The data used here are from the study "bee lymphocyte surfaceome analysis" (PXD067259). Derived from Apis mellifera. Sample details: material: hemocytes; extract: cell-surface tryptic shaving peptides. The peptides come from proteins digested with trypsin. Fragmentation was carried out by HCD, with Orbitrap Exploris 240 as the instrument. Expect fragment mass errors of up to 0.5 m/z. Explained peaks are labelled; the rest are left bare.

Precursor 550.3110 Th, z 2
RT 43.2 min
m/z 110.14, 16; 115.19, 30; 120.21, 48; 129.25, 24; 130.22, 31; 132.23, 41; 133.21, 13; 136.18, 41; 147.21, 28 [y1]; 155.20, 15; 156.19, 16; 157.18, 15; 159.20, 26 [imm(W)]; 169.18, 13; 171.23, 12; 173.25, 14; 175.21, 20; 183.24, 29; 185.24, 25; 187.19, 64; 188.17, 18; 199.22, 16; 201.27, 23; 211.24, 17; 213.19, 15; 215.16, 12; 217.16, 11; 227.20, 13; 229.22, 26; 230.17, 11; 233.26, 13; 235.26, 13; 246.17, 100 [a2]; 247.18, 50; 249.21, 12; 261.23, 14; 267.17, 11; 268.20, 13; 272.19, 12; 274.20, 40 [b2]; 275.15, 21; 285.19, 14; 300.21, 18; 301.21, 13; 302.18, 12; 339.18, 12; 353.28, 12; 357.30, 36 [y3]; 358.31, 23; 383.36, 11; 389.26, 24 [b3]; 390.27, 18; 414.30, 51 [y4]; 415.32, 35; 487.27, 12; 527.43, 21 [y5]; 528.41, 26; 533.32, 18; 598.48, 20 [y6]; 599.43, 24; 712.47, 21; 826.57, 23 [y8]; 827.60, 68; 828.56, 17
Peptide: SWDLALGPLK
P(correct): 0.99
Runners-up: -
Elemental formula: C52H82N12O14 | Mass error: +0.1 ppm | Bonds covered: 7 of 9 | Order not shown by the fragments: S1-W2, P8-L9